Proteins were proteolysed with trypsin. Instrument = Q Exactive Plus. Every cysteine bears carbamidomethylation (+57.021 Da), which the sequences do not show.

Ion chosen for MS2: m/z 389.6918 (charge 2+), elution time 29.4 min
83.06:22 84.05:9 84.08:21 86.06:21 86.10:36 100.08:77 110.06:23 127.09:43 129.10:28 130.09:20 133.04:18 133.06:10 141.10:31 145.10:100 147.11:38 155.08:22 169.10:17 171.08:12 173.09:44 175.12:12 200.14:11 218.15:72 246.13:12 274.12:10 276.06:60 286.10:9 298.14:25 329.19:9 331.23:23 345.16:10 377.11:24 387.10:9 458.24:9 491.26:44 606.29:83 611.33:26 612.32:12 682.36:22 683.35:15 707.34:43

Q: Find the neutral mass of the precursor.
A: 777.369 Da; that is (m/z − 1.00728) times 2.

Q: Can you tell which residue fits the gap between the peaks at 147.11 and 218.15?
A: For a gap of 71.04, the match is alanine (A), with residue mass 71.04.

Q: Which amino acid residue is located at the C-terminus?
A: K, that is, lysine.

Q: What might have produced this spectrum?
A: ATDCIAK (confident, 99%)

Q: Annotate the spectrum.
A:
y_1+ 147.11
y_2+ 218.15
y_3+ 331.23
y_4+ 491.26
y_5+ 606.29
y_6+ 707.34
b_2+ 173.09
y_1-H2O+ 129.10
y_1-NH3+ 130.09
y_2-H2O+ 200.14
b_2-H2O+ 155.08
a_2+ 145.10
int. CI-CO 246.13
int. CI 274.12
int. DC 276.06
int. CIA 345.16
int. TDC 377.11
K-NH3 immonium 84.08
L/I immonium 86.10
C(cam) immonium 133.04

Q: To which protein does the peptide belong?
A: Alpha-2-HS-glycoprotein (AHSG, P12763, Bos taurus), residues 205 to 211 (other genes whose proteins hold it: 3).